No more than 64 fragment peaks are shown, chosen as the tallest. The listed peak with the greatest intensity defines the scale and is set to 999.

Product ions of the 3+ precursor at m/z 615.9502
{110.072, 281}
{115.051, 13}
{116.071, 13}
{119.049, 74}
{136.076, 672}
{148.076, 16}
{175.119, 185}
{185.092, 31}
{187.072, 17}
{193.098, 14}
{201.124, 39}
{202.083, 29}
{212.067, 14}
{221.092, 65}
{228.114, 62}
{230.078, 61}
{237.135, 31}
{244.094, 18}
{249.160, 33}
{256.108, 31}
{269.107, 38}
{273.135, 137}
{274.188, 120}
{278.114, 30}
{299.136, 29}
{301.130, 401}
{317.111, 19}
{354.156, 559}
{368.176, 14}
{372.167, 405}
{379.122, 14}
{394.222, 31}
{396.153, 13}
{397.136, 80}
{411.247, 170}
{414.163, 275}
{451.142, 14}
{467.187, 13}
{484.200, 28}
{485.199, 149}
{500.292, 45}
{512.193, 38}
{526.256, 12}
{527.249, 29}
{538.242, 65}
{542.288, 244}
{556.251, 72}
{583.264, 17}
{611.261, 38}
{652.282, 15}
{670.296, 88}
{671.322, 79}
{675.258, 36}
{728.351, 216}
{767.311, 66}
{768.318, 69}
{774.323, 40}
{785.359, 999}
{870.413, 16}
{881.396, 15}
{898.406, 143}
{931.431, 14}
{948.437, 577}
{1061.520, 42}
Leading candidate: HYAPSNDIYGGEMHVR 0.99
Formula: C80H116N24O25S
Theoretical neutral mass: 1844.8264 Da
Bonds covered: 11 of 15
Source protein: Occludin (OCLN, Q16625)
Species: Homo sapiens
Fragment ions:
mz,ion
110.072,imm H
115.051,GG internal
136.076,imm Y
175.119,y1
185.092,PS internal
187.072,GE internal
193.098,YG-28 internal
202.083,SN internal
221.092,YG internal
230.078,ND internal
237.135,HV internal
244.094,GGE internal
269.107,MH internal
273.135,a2
274.188,y2
278.114,YGG internal
299.136,PSN internal
301.130,b2
317.111,SND internal
354.156,b3-18
368.176,MHV internal
372.167,b3
394.222,y3-17
411.247,y3
414.163,PSND internal
527.249,PSNDI internal
538.242,b5-18
542.288,y4
556.251,b5
652.282,b6-18
670.296,b6
728.351,y6
767.311,b7-18
870.413,a8
898.406,b8
948.437,y8
1061.520,y9

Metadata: Sample: Homo sapiens. Fragmentation used: HCD.